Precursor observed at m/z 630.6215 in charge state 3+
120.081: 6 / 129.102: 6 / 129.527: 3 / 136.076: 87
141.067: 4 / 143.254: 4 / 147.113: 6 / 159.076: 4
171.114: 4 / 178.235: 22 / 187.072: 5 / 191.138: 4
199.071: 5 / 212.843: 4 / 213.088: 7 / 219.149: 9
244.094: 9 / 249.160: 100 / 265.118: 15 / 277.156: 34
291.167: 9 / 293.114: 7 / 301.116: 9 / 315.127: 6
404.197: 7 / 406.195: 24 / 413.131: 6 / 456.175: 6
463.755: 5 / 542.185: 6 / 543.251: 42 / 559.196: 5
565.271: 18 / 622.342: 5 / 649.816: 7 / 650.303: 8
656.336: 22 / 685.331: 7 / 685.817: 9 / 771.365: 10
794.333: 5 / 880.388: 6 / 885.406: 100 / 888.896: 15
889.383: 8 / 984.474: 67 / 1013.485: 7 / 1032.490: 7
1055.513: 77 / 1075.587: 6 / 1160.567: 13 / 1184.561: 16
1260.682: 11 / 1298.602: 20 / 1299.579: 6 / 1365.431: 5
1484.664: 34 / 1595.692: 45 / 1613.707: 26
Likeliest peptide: IYENAN(deam)EAVNDIHDGSK (moderate) or IYEN(deam)ANEAVNDIHDGSK (very weak)
The site of the modification is ambiguous.
Source protein: Succinyl-CoA:3-ketoacid-coenzyme A transferase (LOC113502260, A0A7E5WHC6)
Protein's organism: Trichoplusia ni
Peak assignments (first sequence):
- 129.102: y1-H2O
- 136.076: Imm-Y
- 147.113: y1
- 159.076: internal AN(deam)-CO
- 171.114: internal AV
- 187.072: internal AN(deam)
- 244.094: internal EN
- 249.160: a2
- 265.118: internal YE-CO
- 277.156: b2
- 291.167: y3
- 293.114: internal YE
- 301.116: internal NAN(deam)
- 406.195: b3
- 543.251: y5
- 650.303: y12(2+)
- 656.336: y6
- 685.817: y13(2+)
- 771.365: y7
- 880.388: y16-NH3(2+)
- 885.406: y8
- 888.896: y16(2+)
- 984.474: y9
- 1055.513: y10
- 1184.561: y11
- 1299.579: y12
- 1484.664: b13
- 1595.692: y15-H2O
- 1613.707: y15

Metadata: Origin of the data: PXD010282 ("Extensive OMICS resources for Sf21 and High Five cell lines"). Species in the dataset: Spodoptera frugiperda and Trichoplusia ni. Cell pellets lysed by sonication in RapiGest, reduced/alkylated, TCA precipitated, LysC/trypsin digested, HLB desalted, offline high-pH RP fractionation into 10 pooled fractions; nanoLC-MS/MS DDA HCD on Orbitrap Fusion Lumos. Recorded for this sample: strain: High Five; material: cells; extract: tryptic peptides, high pH reversed-phase prefractionated; method: MaxQuant Andromeda peak list, HCD FTMS. The sample was digested using trypsin. The peak lists were processed by MaxQuant, which moves fragments of known charge to their 1+ m/z.